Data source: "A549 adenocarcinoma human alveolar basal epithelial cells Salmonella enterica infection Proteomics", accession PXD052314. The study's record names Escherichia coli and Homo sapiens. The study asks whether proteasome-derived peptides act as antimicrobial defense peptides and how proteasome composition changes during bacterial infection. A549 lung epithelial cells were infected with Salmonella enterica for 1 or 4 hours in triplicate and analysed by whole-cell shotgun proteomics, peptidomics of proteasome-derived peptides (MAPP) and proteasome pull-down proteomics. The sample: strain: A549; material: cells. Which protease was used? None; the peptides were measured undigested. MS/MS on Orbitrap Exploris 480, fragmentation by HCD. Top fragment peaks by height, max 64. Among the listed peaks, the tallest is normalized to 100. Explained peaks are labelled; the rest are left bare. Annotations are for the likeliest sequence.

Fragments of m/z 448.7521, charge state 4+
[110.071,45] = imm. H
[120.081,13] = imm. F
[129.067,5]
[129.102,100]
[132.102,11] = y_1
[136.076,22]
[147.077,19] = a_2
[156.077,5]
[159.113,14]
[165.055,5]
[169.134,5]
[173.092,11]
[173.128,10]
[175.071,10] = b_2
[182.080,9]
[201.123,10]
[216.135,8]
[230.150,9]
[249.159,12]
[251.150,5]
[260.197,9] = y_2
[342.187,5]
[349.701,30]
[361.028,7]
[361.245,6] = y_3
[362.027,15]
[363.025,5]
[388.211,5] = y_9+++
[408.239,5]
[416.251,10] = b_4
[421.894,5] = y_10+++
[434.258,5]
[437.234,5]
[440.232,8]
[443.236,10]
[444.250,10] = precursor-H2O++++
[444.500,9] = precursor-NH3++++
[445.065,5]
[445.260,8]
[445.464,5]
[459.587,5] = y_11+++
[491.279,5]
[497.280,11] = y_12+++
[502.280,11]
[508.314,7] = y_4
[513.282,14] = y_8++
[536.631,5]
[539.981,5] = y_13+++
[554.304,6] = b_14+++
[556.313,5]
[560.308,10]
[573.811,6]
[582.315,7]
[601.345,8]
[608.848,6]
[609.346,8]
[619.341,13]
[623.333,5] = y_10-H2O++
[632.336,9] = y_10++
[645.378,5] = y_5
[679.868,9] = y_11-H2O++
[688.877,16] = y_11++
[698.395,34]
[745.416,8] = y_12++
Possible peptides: {"SSKLLTHHKDHFTKL": 0.99}
Modifications: none
Error: +0.1 ppm
Explained intensity: 35%
Protein match: T-complex protein 1 subunit beta (CCT2, P78371)
Protein positions: 168-182
Stretches of unproven order: H8-D10